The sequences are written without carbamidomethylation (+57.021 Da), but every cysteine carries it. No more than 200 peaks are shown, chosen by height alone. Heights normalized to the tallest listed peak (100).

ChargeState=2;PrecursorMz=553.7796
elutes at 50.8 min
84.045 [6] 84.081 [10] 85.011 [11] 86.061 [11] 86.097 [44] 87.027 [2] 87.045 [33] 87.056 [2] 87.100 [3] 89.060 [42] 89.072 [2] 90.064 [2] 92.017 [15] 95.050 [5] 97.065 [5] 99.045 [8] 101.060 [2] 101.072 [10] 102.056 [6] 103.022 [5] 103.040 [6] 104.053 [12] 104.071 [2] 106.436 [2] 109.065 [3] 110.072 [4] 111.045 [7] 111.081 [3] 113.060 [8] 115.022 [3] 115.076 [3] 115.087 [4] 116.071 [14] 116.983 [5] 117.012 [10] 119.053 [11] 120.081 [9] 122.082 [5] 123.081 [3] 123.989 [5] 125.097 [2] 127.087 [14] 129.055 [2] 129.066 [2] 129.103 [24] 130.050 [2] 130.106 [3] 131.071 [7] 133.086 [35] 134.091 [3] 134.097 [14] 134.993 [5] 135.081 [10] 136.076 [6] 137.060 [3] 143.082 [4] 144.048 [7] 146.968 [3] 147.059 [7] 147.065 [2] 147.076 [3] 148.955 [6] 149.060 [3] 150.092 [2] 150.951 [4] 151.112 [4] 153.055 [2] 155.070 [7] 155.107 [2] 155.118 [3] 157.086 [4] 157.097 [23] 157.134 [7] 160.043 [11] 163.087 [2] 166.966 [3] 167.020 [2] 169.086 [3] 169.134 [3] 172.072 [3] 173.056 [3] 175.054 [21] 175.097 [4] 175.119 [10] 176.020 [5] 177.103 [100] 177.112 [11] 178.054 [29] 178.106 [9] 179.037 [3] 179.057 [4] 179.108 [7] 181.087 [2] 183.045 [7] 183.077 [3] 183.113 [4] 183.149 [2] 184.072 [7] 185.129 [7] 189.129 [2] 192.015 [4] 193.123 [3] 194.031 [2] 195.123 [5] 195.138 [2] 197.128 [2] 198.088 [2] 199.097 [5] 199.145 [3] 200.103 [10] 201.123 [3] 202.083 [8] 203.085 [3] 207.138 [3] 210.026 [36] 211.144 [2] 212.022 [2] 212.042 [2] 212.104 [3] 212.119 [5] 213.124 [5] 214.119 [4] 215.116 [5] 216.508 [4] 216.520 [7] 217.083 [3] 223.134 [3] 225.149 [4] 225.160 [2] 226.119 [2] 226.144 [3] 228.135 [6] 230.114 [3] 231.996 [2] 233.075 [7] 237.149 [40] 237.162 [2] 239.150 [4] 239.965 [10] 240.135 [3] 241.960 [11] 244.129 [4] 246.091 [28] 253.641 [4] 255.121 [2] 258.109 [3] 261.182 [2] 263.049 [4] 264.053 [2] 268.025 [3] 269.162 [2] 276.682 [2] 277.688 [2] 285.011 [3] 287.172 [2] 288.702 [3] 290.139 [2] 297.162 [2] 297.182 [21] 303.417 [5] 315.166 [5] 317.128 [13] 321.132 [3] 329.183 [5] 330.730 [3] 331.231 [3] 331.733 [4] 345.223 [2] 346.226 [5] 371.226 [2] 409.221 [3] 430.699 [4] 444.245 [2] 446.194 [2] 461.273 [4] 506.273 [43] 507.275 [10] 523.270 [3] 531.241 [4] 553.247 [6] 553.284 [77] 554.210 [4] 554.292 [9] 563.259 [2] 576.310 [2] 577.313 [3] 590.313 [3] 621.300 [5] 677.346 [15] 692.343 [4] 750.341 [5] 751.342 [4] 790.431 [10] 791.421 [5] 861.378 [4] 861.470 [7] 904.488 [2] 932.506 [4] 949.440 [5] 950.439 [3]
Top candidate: [+43.0058]-MAAISESNIK, low
Neutral mass: 1105.545 Da
Fragment matches: 461.273 y(4), 590.313 y(5), 677.346 y(6), 790.431 y(7), 861.470 y(8), 932.506 y(9), 175.054 b(1), 246.091 b(2), 317.128 b(3), 129.103 y(1)-H2O, 444.245 y(4)-NH3, 147.059 a(1), 84.045 immonium E-H2O, 84.081 immonium K-NH3, 86.097 immonium L/I, 87.056 immonium N, 102.056 immonium E, 104.053 immonium M, 130.106 y(1)-H2O M+1

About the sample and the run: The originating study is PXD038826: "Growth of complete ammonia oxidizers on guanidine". The sample originates from Candidatus Nitrospira inopinata. Peptides were produced with trypsin as the protease. These are HCD spectra acquired on Q Exactive HF.